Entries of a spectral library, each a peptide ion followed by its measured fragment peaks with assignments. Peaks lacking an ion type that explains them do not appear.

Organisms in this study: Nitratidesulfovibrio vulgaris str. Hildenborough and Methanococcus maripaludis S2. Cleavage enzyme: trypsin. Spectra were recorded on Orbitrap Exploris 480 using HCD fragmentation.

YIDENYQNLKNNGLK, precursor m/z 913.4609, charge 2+
[
101.07 = 22 (imm Q)
129.10 = 30 (y1-H2O)
136.08 = 71 (imm Y)
147.11 = 33 (y1)
249.16 = 100 (a2)
277.16 = 28 (b2)
317.22 = 18 (y3)
359.12 = 19 (int(DEN))
392.18 = 57 (b3)
431.26 = 15 (y4)
521.23 = 15 (b4)
545.31 = 61 (y5)
653.36 = 23 (y11(2+))
673.40 = 53 (y6)
717.87 = 25 (y12(2+))
718.38 = 34 (y12(2+) isotope)
775.39 = 73 (y13(2+))
786.48 = 24 (y7)
798.33 = 20 (b6)
831.92 = 19 (y14(2+))
883.50 = 18 (y8-NH3)
900.54 = 52 (y8)
904.44 = 14 (p-H2O(2+))
904.95 = 73 (p-NH3(2+))
1011.55 = 33 (y9-NH3)
1028.59 = 45 (y9)
1191.65 = 32 (y10)
1305.69 = 31 (y11)
1532.74 = 16 (y13-NH3)
1549.78 = 27 (y13)
]
Probability: 0.99

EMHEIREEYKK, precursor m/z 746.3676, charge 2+
[
110.07 = 13 (imm H)
129.10 = 47 (y1-H2O)
130.09 = 12 (y1-NH3)
136.08 = 3 (imm Y)
147.11 = 23 (y1)
233.10 = 9 (a2)
257.20 = 3 (y2-H2O)
267.11 = 4 (int(HE))
275.21 = 17 (y2)
292.17 = 9 (int(YK))
380.14 = 7 (b3-H2O)
398.15 = 19 (b3)
438.27 = 15 (y3)
509.18 = 7 (b4-H2O)
518.73 = 7 (b8-H2O(2+))
527.19 = 11 (b4)
527.74 = 6 (b8(2+))
567.32 = 4 (y4)
600.26 = 7 (b9-H2O(2+))
607.32 = 5 (y9-H2O(2+))
607.82 = 5 (y9-NH3(2+))
609.27 = 11 (b9(2+))
616.33 = 44 (y9(2+))
640.28 = 3 (b5)
664.31 = 31 (b10-H2O(2+))
673.32 = 53 (b10(2+))
681.85 = 19 (y10(2+))
737.36 = 100 (p-H2O(2+))
796.37 = 3 (b6)
852.46 = 8 (y6)
925.43 = 6 (b7)
965.54 = 18 (y7)
1026.47 = 4 (a8)
1036.45 = 8 (b8-H2O)
1054.47 = 33 (b8)
1094.58 = 19 (y8)
1199.52 = 11 (b9-H2O)
1217.53 = 31 (b9)
1231.65 = 10 (y9)
1327.60 = 7 (b10-H2O)
1345.62 = 29 (b10)
]
Probability: 0.99

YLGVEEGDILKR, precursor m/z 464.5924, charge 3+
[
102.06 = 7 (imm E)
129.10 = 43 (int(GV-CO))
136.08 = 100 (imm Y)
157.10 = 22 (int(GV))
171.11 = 2 (int(LG))
175.12 = 12 (y1)
201.12 = 2 (int(VE-CO))
229.12 = 2 (int(VE))
231.10 = 3 (int(EE-CO))
241.08 = 3 (int(EE-H2O))
249.16 = 67 (a2)
259.09 = 5 (int(EE))
265.20 = 2 (y4(2+))
270.18 = 1 (int(LGV))
277.16 = 11 (b2)
286.14 = 7 (int(GVE))
303.21 = 6 (y2)
334.18 = 4 (b3)
351.22 = 5 (y6(2+))
406.74 = 5 (y7-H2O(2+))
415.18 = 2 (int(GVEE))
415.74 = 7 (y7(2+))
416.30 = 10 (y3)
431.14 = 2 (int(EEGD))
471.26 = 34 (y8-H2O(2+))
480.26 = 25 (y8(2+))
529.38 = 12 (y4)
529.80 = 10 (y9(2+))
549.30 = 3 (y10-H2O(2+))
558.31 = 54 (y10(2+))
614.85 = 15 (y11(2+))
644.41 = 7 (y5)
701.43 = 41 (y6)
812.47 = 4 (y7-H2O)
830.48 = 36 (y7)
941.51 = 8 (y8-H2O)
959.52 = 43 (y8)
1115.61 = 2 (y10)
]
Probability: 0.99

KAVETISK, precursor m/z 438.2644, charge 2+
[
101.11 = 7 (a1)
129.10 = 100 (y1-H2O)
130.09 = 13 (y1-NH3)
147.11 = 26 (y1)
171.12 = 4 (int(AV))
182.13 = 3 (b2-H2O)
183.11 = 9 (b2-NH3)
200.14 = 6 (b2)
216.14 = 8 (y2-H2O)
234.15 = 29 (y2)
282.18 = 3 (b3-NH3)
299.21 = 3 (b3)
330.17 = 4 (int(VET))
347.23 = 7 (y3)
401.21 = 7 (int(AVET))
410.24 = 3 (b4-H2O)
429.26 = 6 (p-H2O(2+))
429.75 = 54 (p-NH3(2+))
448.28 = 14 (y4)
511.29 = 5 (b5-H2O)
529.30 = 7 (b5)
559.32 = 4 (y5-H2O)
577.32 = 14 (y5)
614.39 = 3 (a6)
624.38 = 6 (b6-H2O)
642.39 = 10 (b6)
676.39 = 47 (y6)
711.40 = 4 (b7-H2O)
729.41 = 10 (b7)
747.42 = 95 (y7)
]
Probability: 0.99

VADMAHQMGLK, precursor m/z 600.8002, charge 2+
[
104.05 = 14 (imm M)
110.07 = 21 (imm H)
129.10 = 52 (y1-H2O)
130.09 = 23 (y1-NH3)
143.12 = 55 (a2)
147.11 = 46 (y1)
171.11 = 41 (b2)
260.20 = 9 (y2)
286.14 = 72 (b3)
317.22 = 16 (y3)
318.11 = 12 (int(ADM))
357.19 = 18 (y6(2+))
392.71 = 16 (y7(2+))
448.26 = 27 (y4)
458.23 = 34 (y8(2+))
515.75 = 60 (y9(2+))
551.26 = 100 (y10(2+))
559.29 = 14 (y5-NH3)
576.32 = 31 (y5)
597.28 = 8 (a6)
625.28 = 11 (b6)
713.38 = 82 (y6)
753.33 = 14 (b7)
784.42 = 73 (y7)
884.38 = 20 (b8)
915.46 = 33 (y8)
941.40 = 24 (b9)
1030.49 = 83 (y9)
1054.49 = 12 (b10)
1101.52 = 35 (y10)
]
Probability: 0.99